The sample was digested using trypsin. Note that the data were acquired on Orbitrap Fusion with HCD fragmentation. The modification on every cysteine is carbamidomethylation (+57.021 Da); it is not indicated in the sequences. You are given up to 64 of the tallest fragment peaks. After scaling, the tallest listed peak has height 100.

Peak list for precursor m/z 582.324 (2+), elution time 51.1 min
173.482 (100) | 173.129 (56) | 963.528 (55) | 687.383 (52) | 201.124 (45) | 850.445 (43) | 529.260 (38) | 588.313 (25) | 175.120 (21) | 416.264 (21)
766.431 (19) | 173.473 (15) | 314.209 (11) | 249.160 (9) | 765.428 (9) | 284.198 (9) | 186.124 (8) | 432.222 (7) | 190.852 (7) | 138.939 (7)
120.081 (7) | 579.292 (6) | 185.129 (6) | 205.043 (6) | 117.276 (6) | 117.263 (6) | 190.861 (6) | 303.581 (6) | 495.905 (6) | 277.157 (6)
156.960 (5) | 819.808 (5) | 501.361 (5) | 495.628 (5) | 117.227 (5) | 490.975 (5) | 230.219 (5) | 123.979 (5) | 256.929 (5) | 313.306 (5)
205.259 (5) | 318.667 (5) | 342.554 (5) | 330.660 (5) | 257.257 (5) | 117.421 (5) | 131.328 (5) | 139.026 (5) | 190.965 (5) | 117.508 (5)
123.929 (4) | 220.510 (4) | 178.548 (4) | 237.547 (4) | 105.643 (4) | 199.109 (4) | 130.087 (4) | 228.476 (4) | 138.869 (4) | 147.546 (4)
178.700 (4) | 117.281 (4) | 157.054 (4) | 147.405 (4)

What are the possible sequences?
TVLYVGDGIAR, 99%

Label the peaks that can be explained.
a(2) at 173.129; y(9) at 963.528; y(7) at 687.383; b(2) at 201.124; y(8) at 850.445; y(6) at 588.313; y(1) at 175.120; y(4) at 416.264; b(3) at 314.209; int LY-CO at 249.160; int IA at 185.129; int LY at 277.157

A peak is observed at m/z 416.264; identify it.
m/z 416.264 is assigned as y(4), that is, the last 4 residues (GIAR), charge 1+.

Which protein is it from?
ATP synthase subunit alpha (atpA, Q72E02), residues 30 to 40.